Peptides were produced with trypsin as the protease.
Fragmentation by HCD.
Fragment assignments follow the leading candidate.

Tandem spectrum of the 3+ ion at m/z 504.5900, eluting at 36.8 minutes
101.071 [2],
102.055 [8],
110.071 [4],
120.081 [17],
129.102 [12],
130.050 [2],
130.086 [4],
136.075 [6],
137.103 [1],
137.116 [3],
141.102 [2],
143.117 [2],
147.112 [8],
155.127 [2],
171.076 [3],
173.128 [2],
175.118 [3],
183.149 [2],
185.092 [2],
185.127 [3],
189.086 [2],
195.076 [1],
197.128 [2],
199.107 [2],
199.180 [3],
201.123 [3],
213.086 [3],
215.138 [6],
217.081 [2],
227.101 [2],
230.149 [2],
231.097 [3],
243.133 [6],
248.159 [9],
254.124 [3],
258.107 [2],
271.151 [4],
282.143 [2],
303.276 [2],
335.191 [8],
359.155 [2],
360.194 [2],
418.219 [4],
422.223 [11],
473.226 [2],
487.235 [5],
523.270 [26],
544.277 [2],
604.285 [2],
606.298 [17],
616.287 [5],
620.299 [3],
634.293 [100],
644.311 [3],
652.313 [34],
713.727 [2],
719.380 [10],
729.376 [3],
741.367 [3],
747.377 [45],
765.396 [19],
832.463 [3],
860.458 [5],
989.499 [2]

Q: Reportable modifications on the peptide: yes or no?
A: No, none.

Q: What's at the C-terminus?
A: Lysine (K).

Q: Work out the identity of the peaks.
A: b5 = 634.29; b6 = 747.38; y6 = 652.31; y5 = 523.27; y7 = 765.40; a5 = 606.30; imm. F = 120.08; y1-H2O = 129.10; y4 = 422.22; a6 = 719.38; y2 = 248.16; y1 = 147.11; imm. E = 102.06; y3 = 335.19; int. EI = 243.13; int. EI-CO = 215.14; b7 = 860.46; b5-H2O = 616.29; b4-H2O = 487.24; b2 = 271.15; y1-NH3 = 130.09; b3 = 418.22; a7 = 832.46; int. TS-H2O = 171.08; int. ET-H2O = 213.09; int. ET = 231.10; b2-NH3 = 254.12; int. TS = 189.09; y2-H2O = 230.15; b8 = 989.50; int. SE = 217.08

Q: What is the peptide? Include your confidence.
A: NRFSEILETSSTK
Conf.: 0.90